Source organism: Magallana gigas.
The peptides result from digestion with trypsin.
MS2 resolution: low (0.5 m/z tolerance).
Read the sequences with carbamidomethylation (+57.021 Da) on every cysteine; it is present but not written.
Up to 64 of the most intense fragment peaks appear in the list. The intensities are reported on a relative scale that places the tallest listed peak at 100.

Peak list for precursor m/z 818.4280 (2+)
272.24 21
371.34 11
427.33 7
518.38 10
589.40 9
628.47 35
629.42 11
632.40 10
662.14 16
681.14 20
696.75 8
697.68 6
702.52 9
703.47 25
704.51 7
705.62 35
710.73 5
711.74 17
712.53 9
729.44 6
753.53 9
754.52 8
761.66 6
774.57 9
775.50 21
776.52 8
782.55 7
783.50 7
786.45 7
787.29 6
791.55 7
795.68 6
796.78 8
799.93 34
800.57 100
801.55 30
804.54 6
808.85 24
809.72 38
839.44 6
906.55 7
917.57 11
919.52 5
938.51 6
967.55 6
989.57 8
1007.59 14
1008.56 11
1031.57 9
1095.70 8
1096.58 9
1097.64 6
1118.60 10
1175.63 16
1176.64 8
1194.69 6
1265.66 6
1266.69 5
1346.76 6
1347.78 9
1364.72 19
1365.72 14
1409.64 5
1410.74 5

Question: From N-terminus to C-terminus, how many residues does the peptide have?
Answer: Peptide length = 15 residues.

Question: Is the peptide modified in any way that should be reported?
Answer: None to report.

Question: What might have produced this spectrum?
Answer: LISFGSNVDANFVPR (0.99)

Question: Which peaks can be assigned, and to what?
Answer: 272.24 -> y2, 371.34 -> y3, 632.40 -> y5, 703.47 -> y6, 917.57 -> y8, 1031.57 -> y9, 1175.63 -> y11, 662.14 -> y12^2+, 1409.64 -> y13, 705.62 -> y13^2+, 1265.66 -> b12, 1364.72 -> b13, 800.57 -> b8-18, 1346.76 -> b13-18, 1347.78 -> b13-17, 518.38 -> y4 or b5, 1118.60 -> y10 or b11, 809.72 -> p-18^2+, 704.51 -> y6 isotope, 801.55 -> b8-18 isotope, 1176.64 -> y11 isotope, 1266.69 -> b12 isotope, 1365.72 -> b13 isotope, 1410.74 -> y13 isotope

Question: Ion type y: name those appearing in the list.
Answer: y2, y3, y5, y6, y8, y9, y11, y12 and y13.

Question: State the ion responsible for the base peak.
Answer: m/z 800.57 is due to b8-18, that is, the first 8 residues (LISFGSNV), charge 1+ after loss of water.